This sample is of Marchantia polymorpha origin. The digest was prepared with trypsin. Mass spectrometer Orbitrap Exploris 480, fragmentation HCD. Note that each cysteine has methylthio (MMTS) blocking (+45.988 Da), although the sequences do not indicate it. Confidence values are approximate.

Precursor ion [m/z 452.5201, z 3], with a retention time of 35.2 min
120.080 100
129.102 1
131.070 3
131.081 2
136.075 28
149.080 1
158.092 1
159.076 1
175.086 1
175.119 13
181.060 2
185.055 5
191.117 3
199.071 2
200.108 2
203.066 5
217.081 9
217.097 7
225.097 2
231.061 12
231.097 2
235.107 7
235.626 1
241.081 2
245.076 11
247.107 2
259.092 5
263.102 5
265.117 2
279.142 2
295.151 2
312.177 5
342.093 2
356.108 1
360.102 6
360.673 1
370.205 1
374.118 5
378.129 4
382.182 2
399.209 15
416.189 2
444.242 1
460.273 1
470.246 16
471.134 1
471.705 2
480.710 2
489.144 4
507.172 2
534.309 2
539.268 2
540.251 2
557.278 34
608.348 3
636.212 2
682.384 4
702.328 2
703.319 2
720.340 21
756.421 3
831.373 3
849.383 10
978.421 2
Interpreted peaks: y1 = 175.119, y2 = 312.177, y3 = 399.209, y3²⁺ = 200.108, y4 = 470.246, y4²⁺ = 235.626, y5 = 557.278, y5²⁺ = 279.142, y6 = 720.340, y6²⁺ = 360.673, y7 = 849.383, y8 = 978.421, b2 = 263.102, b3 = 378.129, b4 = 507.172, b5 = 636.212, y1-NH3 = 158.092, y2-NH3 = 295.151, y3-NH3 = 382.182, y5-H2O = 539.268, y5-NH3 = 540.251, y6-H2O = 702.328, y6-NH3 = 703.319, y7-H2O = 831.373, y7-H2O²⁺ = 416.189, y8-H2O²⁺ = 480.710, a2 = 235.107, int(SA-CO) = 131.081, int(SA) = 159.076, int(DD-CO) = 203.066, int(DE-CO) = 217.081, int(SH) = 225.097, int(DD) = 231.061, int(EE-CO) = 231.097, int(EE-H2O) = 241.081, int(DE) = 245.076, int(EE) = 259.092, int(DDE-H2O) = 342.093, int(DEE-H2O) = 356.108, int(DDE) = 360.102, int(DEE) = 374.118, int(DDEE) = 489.144, imm. F = 120.080, imm. Y = 136.075
Sequences that fit:
#1 FDDEEYSASHR [99%]
Theoretical neutral mass: 1354.5426 Da | Mass error: -3.0 ppm | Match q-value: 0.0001 | Order taken from the database: F1-D2